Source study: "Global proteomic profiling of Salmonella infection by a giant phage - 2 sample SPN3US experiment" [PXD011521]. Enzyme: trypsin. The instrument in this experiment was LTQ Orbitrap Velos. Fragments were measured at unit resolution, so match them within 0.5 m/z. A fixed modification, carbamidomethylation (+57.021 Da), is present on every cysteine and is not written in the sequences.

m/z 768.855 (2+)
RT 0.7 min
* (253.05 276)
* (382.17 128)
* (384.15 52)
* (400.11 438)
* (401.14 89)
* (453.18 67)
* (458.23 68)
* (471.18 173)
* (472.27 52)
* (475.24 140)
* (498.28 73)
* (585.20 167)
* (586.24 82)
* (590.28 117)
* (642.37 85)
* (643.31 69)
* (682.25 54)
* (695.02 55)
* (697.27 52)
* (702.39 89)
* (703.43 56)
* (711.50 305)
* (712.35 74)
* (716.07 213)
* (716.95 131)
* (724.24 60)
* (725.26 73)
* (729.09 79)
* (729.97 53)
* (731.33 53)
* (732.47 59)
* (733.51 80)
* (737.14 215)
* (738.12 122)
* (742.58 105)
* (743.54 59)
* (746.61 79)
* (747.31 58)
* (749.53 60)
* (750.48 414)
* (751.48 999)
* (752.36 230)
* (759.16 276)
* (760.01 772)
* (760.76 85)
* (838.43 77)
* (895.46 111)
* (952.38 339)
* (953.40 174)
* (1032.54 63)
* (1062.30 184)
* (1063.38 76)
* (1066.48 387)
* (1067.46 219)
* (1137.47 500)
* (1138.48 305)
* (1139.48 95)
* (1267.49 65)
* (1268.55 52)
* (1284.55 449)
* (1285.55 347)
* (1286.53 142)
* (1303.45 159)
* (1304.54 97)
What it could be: {"DHFANGGTFDQISK": 0.99}
Elemental formula: C67H97N19O23 | Explained intensity: 61% | Bonds covered: 10 of 13
Ions assigned:
* (253.05 276) "b2"
* (382.17 128) "b3-H2O"
* (384.15 52) "unknown"
* (400.11 438) "b3"
* (401.14 89) "b3 13C"
* (453.18 67) "b4-H2O"
* (458.23 68) "y4-NH3"
* (471.18 173) "b4"
* (472.27 52) "b4 13C"
* (475.24 140) "y4"
* (498.28 73) "unknown"
* (585.20 167) "b5"
* (586.24 82) "b5 13C"
* (590.28 117) "y5"
* (642.37 85) "unknown"
* (643.31 69) "unknown"
* (682.25 54) "b7-NH3"
* (695.02 55) "unknown"
* (697.27 52) "unknown"
* (702.39 89) "y13-H2O++"
* (703.43 56) "unknown"
* (711.50 305) "y13++"
* (712.35 74) "unknown"
* (716.07 213) "unknown"
* (716.95 131) "unknown"
* (724.24 60) "unknown"
* (725.26 73) "unknown"
* (729.09 79) "unknown"
* (729.97 53) "unknown"
* (731.33 53) "unknown"
* (732.47 59) "unknown"
* (733.51 80) "unknown"
* (737.14 215) "unknown"
* (738.12 122) "unknown"
* (742.58 105) "unknown"
* (743.54 59) "unknown"
* (746.61 79) "unknown"
* (747.31 58) "unknown"
* (749.53 60) "unknown"
* (750.48 414) "unknown"
* (751.48 999) "unknown"
* (752.36 230) "unknown"
* (759.16 276) "unknown"
* (760.01 772) "parent-H2O++"
* (760.76 85) "parent-NH3++"
* (838.43 77) "y7"
* (895.46 111) "y8"
* (952.38 339) "y9"
* (953.40 174) "y9 13C"
* (1032.54 63) "unknown"
* (1062.30 184) "b10"
* (1063.38 76) "b10 13C"
* (1066.48 387) "y10"
* (1067.46 219) "y10 13C"
* (1137.47 500) "y11"
* (1138.48 305) "y11 13C"
* (1139.48 95) "unknown"
* (1267.49 65) "y12-NH3"
* (1268.55 52) "y12-NH3 13C"
* (1284.55 449) "y12"
* (1285.55 347) "y12 13C"
* (1286.53 142) "unknown"
* (1303.45 159) "b12"
* (1304.54 97) "b12 13C"